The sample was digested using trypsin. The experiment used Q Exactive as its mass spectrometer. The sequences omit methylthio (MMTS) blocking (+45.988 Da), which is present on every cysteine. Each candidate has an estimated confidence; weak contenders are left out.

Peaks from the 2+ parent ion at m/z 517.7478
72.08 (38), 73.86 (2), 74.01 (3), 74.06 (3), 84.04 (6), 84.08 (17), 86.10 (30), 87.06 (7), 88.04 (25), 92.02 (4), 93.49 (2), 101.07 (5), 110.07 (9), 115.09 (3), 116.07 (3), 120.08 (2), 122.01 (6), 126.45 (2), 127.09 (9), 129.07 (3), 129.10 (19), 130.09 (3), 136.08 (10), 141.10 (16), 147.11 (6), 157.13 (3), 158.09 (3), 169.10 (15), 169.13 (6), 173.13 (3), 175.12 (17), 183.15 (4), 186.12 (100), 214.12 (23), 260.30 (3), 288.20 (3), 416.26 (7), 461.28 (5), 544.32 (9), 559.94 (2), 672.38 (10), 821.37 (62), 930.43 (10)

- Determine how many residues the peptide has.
  The peptide is 8 residues long.

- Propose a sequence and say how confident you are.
  NVCQQQLR (almost certain, 99%)

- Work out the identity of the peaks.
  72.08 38 imm(V)
73.86 2 ?
74.01 3 ?
74.06 3 ?
84.04 6 imm(Q-NH3)
84.08 17 ?
86.10 30 imm(L/I)
87.06 7 a1
88.04 25 ?
92.02 4 ?
93.49 2 ?
101.07 5 imm(Q)
110.07 9 ?
115.09 3 ?
116.07 3 ?
120.08 2 ?
122.01 6 ?
126.45 2 ?
127.09 9 ?
129.07 3 ?
129.10 19 ?
130.09 3 ?
136.08 10 ?
141.10 16 ?
147.11 6 ?
157.13 3 ?
158.09 3 y1-NH3
169.10 15 ?
169.13 6 ?
173.13 3 ?
175.12 17 y1
183.15 4 ?
186.12 100 a2
214.12 23 b2
260.30 3 ?
288.20 3 y2
416.26 7 y3
461.28 5 ?
544.32 9 y4
559.94 2 ?
672.38 10 y5
821.37 62 y6
930.43 10 ?

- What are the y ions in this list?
  y1, y2, y3, y4, y5 and y6.

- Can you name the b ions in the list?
  b2.

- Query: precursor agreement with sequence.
  Expected m/z 517.7471; deviation +1.3 ppm.

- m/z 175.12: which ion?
  Assignment for m/z 175.12: y1, i.e. the last residue (R), charge 1+.